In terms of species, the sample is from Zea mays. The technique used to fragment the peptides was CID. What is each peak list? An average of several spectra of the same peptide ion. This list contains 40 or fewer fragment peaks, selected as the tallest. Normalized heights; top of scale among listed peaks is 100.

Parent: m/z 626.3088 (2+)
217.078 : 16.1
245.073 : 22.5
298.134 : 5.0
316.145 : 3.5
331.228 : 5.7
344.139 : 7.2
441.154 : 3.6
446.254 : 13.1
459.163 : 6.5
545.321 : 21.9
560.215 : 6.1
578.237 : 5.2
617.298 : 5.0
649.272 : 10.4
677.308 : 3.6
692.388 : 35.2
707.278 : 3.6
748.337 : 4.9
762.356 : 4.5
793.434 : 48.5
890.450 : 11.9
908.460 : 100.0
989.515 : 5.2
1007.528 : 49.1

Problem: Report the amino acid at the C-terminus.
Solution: Lysine (K)

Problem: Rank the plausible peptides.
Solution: DEVDTFVDALK, 0.99

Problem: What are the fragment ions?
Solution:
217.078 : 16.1 a2
245.073 : 22.5 b2
298.134 : 5.0 ?
316.145 : 3.5 a3
331.228 : 5.7 y3
344.139 : 7.2 b3
441.154 : 3.6 b4-H2O
446.254 : 13.1 y4
459.163 : 6.5 b4
545.321 : 21.9 y5
560.215 : 6.1 b5
578.237 : 5.2 ?
617.298 : 5.0 prec-H2O++
649.272 : 10.4 ?
677.308 : 3.6 ?
692.388 : 35.2 y6
707.278 : 3.6 b6
748.337 : 4.9 ?
762.356 : 4.5 ?
793.434 : 48.5 y7
890.450 : 11.9 y8-H2O
908.460 : 100.0 y8
989.515 : 5.2 y9-H2O
1007.528 : 49.1 y9

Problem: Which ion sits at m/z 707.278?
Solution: That's b6 at m/z 707.278, in other words the first 6 residues (DEVDTF), charge 1+.